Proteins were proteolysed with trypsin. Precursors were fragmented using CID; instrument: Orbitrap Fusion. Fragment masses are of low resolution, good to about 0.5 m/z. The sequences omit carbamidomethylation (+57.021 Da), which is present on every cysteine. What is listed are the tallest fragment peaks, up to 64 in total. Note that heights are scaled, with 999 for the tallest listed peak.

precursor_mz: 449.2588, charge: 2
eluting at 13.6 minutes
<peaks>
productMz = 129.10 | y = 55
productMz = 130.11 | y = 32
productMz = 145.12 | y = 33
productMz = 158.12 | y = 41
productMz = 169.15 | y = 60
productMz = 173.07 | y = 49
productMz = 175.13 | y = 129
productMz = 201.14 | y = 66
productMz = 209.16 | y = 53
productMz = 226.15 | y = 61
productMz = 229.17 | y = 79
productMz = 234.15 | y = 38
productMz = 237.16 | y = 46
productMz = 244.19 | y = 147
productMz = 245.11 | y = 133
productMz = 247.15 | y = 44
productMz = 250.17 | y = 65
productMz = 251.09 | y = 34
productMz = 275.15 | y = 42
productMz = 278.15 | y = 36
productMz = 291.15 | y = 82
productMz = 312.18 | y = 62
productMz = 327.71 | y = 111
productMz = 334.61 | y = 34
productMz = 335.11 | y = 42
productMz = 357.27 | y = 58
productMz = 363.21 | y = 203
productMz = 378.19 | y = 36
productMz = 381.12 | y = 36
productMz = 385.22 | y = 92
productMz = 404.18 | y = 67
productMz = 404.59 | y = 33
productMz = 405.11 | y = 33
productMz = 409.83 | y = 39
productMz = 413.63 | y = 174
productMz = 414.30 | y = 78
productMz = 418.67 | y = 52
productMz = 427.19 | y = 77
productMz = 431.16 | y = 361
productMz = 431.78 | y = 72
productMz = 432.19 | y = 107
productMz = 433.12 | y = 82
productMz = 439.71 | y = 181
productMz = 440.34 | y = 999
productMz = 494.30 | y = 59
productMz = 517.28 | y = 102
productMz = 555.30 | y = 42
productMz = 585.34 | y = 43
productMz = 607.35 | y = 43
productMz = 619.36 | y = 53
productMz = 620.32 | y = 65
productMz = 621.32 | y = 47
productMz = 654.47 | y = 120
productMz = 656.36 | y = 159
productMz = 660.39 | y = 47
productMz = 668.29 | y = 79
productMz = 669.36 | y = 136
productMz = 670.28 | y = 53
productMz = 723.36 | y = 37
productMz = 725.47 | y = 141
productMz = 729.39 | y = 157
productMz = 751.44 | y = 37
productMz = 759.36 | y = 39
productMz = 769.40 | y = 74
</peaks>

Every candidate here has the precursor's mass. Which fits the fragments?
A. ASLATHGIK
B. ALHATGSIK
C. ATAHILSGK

Best fit: C
The number of matched b and y ions is 5 for A, 6 for B and 15 for C.

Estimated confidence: 99%
Fragment annotation: 291.15 -> y3, 517.28 -> y5, 654.47 -> y6, 327.71 -> y6^2+, 725.47 -> y7, 173.07 -> b2, 244.19 -> b3, 494.30 -> b5, 607.35 -> b6, 751.44 -> b8, 129.10 -> y1-18, 226.15 -> b3-18, 145.12 -> a2, 363.21 -> b4-18 or y7^2+, 440.34 -> precursor-18^2+